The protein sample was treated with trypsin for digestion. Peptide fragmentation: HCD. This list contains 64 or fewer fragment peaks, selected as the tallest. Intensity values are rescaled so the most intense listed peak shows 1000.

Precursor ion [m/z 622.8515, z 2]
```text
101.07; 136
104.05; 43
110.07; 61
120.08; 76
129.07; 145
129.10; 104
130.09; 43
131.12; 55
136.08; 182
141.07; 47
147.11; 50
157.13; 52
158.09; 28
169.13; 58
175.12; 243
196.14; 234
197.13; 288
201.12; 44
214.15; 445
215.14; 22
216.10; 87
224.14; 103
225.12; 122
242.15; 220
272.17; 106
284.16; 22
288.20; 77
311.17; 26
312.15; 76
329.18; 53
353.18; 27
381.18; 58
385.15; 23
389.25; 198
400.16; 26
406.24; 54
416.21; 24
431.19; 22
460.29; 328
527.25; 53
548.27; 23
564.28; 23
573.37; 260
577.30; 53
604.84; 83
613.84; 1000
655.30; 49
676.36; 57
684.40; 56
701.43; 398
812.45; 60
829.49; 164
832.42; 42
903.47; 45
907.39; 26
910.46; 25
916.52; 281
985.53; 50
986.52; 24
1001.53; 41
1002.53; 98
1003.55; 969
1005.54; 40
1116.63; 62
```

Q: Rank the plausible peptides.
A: QLSSQQLATLR (prob. 99%)

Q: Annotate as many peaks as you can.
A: 101.07: a1, 158.09: y1-NH3, 175.12: y1, 197.13: int TL-H2O, 201.12: int LS, 214.15: a2, 215.14: int TL, 216.10: int SQ, 224.14: b2-H2O, 225.12: b2-NH3, 242.15: b2, 288.20: y2, 311.17: b3-H2O, 312.15: b3-NH3, 329.18: b3, 389.25: y3, 406.24: y7-H2O²⁺, 416.21: b4, 431.19: int SSQQ, 460.29: y4, 527.25: b5-NH3, 573.37: y5, 613.84: p-H2O²⁺, 655.30: b6-NH3, 684.40: y6-NH3, 701.43: y6, 829.49: y7, 916.52: y8, 985.53: y9-H2O, 986.52: y9-NH3, 1003.55: y9, 1116.63: y10

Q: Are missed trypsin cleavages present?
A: No missed cleavages.

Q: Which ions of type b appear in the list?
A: b2, b3 and b4.

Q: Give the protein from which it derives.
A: Neurobeachin-like protein 1 (NBEAL1, Q6ZS30), residues 1763 to 1773.